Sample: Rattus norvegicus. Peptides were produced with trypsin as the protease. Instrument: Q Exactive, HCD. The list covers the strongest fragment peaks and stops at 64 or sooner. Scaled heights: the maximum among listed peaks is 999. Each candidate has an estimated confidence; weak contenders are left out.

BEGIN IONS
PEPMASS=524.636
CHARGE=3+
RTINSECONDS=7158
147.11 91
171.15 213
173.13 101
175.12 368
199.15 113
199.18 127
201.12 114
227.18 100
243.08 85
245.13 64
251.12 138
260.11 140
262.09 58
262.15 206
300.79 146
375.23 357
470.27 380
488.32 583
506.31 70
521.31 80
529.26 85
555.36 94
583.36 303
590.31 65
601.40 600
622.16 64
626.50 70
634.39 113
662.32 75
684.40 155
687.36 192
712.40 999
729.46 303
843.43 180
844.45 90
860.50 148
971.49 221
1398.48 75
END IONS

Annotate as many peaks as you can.
175.12 → y(1)
262.15 → y(2)
375.23 → y(3)
488.32 → y(4)
601.40 → y(5)
729.46 → y(6)
860.50 → y(7)
470.27 → b(4)
583.36 → b(5)
712.40 → b(6)
843.43 → b(7)
971.49 → b(8)
245.13 → y(2)-NH3
555.36 → a(5)
684.40 → a(6)
173.13 → int. LS-CO
199.18 → int. LL-CO
201.12 → int. LS
227.18 → int. LL
260.11 → int. MQ

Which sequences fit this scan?
RIAELEMQLLLSR (confidence 99%)

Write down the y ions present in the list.
y1, y2, y3, y4, y5, y6 and y7.